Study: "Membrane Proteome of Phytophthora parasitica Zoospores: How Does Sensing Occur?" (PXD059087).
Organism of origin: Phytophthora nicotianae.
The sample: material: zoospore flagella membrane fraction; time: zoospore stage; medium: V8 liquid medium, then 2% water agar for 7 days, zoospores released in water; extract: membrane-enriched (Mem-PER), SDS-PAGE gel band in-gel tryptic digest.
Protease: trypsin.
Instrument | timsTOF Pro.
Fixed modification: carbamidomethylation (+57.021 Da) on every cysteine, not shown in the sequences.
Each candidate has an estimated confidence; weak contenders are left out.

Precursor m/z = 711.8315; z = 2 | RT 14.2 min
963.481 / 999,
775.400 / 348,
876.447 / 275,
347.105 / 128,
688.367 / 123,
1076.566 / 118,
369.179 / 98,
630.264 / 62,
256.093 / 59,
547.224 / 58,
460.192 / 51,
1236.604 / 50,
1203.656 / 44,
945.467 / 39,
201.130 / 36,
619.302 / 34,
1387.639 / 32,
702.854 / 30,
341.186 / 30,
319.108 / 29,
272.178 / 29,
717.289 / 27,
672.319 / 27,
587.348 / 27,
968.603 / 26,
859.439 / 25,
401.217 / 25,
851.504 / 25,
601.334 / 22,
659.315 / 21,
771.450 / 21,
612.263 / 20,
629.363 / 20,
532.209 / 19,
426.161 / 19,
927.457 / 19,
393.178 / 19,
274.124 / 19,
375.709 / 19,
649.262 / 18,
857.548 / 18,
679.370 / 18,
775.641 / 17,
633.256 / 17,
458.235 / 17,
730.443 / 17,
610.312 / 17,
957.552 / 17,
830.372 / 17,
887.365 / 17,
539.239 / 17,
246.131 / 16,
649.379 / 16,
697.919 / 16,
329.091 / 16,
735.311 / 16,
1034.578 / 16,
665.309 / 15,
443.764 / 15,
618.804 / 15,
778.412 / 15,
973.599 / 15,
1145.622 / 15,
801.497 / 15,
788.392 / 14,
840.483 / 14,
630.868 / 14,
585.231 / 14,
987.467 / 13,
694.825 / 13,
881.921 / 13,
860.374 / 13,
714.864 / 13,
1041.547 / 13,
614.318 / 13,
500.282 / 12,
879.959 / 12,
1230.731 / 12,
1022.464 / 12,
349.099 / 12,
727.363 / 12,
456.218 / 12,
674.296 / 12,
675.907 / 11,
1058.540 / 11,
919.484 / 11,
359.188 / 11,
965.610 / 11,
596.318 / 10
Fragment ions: 401.217 -> y3 +EPR, 500.282 -> y4 +V, 601.334 -> y5 +T, 688.367 -> y6 +S, 775.400 -> y7 +S, 876.447 -> y8 +T, 963.481 -> y9 +S, 1076.566 -> y10 +I, 1236.604 -> y11 +C, 618.804 -> y11 2+, 347.105 -> b3 +DAC, 460.192 -> b4 +I, 547.224 -> b5 +S, 735.311 -> b7 +TS, 1022.464 -> b10 +STV, 945.467 -> y9-H2O, 329.091 -> b3-H2O, 630.264 -> b6-H2O, 717.289 -> b7-H2O, 319.108 -> a3, 246.131 -> int. CI-CO, 274.124 -> int. CI
Best candidate: DACISTSSTVEPR
Est. probability: 0.99
PTMs: only the fixed ones
Elemental formula: C56H95N17O24S
Calculated monoisotopic mass: 1421.6457 Da
Measured neutral mass: 1421.648 Da